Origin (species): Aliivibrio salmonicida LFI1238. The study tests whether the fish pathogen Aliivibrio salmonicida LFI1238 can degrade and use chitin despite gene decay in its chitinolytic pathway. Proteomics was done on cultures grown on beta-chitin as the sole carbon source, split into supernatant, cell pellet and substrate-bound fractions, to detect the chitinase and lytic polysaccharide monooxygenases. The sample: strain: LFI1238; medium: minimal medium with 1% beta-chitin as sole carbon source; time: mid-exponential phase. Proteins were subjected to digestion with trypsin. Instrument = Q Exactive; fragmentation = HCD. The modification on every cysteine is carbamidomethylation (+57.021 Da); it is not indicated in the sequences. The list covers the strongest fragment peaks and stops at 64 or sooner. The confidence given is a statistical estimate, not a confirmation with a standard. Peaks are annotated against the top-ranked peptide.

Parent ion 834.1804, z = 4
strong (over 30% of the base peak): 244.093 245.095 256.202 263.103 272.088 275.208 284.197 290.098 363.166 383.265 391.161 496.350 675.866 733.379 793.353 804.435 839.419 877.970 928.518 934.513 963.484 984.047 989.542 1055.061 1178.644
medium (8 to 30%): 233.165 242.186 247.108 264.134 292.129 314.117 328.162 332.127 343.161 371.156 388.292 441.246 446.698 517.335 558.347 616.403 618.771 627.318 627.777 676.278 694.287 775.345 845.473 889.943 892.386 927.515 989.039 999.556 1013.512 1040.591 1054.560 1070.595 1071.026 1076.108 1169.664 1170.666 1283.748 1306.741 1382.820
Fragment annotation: 275.208 is y_2 +KK | 388.292 is y_3 +L | 517.335 is y_4 +E | 616.403 is y_5 +V | 845.473 is y_7 +ND | 1178.644 is y_10 +GYL | 1306.741 is y_11 +K | 804.435 is y_14^2+ +TAE | 877.970 is y_15^2+ +F | 934.513 is y_16^2+ +I | 984.047 is y_17^2+ +V | 1040.591 is y_18^2+ +L | 1076.108 is y_19^2+ +A | 292.129 is b_2 +QY | 363.166 is b_3 +A | 694.287 is b_6 +PM[Oxidation]S | 793.353 is b_7 +V | 676.278 is b_6-H2O | 775.345 is b_7-H2O | 264.134 is a_2 | 284.197 is internal-ALV | 314.117 is internal-PM[Oxidation]S-H2O | 332.127 is internal-PM[Oxidation]S | 343.161 is internal-LND | 391.161 is internal-FDQ
Candidates: {"QYAPM[Oxidation]SVFDQALVIFTAEKGYLNDVELKK": 0.98}
Modified residues: oxidation on M5 | Elemental formula: C153H237N35O46S | Monoisotopic mass: 3332.7003 Da | Intensity explained: 40% | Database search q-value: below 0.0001 | Protein match: ATP synthase subunit alpha (atpA, B6EHT9) | Protein positions: 435-463 | Organism: Aliivibrio salmonicida | Measured neutral mass: 3332.692 Da